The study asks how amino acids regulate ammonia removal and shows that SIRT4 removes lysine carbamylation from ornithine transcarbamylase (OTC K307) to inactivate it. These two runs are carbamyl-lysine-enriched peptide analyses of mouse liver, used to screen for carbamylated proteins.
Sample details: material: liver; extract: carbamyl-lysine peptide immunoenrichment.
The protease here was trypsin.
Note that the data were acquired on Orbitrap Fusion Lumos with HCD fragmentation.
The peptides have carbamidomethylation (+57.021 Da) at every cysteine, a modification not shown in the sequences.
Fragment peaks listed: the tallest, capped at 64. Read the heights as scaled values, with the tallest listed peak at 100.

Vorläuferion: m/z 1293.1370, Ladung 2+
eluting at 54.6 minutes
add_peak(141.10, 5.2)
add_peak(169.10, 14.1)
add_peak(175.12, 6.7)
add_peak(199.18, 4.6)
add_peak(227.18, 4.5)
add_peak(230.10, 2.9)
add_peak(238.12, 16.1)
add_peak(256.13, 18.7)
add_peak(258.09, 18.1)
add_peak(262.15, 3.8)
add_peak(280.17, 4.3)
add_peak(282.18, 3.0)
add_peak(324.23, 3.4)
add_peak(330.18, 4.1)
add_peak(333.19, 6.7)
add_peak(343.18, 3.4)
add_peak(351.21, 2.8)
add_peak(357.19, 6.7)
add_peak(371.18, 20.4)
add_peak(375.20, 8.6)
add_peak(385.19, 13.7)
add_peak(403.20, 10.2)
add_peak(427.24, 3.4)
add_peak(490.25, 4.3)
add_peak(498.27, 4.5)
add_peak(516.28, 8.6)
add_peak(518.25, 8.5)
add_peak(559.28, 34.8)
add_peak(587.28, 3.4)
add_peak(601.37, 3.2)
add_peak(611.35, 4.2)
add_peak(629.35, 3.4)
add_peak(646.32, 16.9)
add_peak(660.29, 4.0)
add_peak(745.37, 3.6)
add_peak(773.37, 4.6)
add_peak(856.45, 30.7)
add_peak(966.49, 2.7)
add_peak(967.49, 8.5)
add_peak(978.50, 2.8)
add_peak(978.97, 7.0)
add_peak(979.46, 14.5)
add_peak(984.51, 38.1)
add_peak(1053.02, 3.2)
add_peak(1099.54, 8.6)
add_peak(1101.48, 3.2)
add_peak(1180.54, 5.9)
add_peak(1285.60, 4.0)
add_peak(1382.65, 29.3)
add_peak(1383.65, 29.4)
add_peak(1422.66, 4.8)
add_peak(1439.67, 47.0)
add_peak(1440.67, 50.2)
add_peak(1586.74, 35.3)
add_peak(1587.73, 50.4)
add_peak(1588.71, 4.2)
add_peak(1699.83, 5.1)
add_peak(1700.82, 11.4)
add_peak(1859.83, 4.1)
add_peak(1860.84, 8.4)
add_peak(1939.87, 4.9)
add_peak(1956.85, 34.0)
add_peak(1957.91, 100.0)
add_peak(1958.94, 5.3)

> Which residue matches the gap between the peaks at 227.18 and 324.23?
The spacing of 97.05 matches proline (P), whose residue mass is 97.05.

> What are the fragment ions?
- y1, 175.12
- a2, 199.18
- b2, 227.18
- int PAS-H2O, 238.12
- int PAS, 256.13
- y2, 262.15
- b3, 324.23
- y3, 333.19
- int PCI, 371.18
- int PASF, 403.20
- int FPCI, 518.25
- y5, 559.28
- b6-H2O, 611.35
- y6, 646.32
- int PASFPC, 660.29
- y8, 856.45
- y9-H2O, 966.49
- y9-NH3, 967.49
- y18++, 978.97
- y9, 984.51
- y10, 1099.54
- y12, 1285.60
- y13, 1382.65
- y13 13C, 1383.65
- y14-NH3, 1422.66
- y14, 1439.67
- y14 13C, 1440.67
- y15, 1586.74
- y15 13C, 1587.73
- y16, 1699.83
- y18-NH3, 1939.87

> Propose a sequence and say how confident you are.
1. LLPASFPCIFGPGEDQPLSPEASR	99%

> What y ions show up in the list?
y1, y2, y3, y5, y6, y8, y9, y10, y12, y13, y14, y15, y16 and y18.

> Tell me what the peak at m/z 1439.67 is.
mz=1439.67; ion=y14; description=the last 14 residues (GPGEDQPLSPEASR), charge 1+

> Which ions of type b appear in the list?
b2 and b3.

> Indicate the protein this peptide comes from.
5-oxoprolinase (Oplah, Q8K010), residues 401 to 424.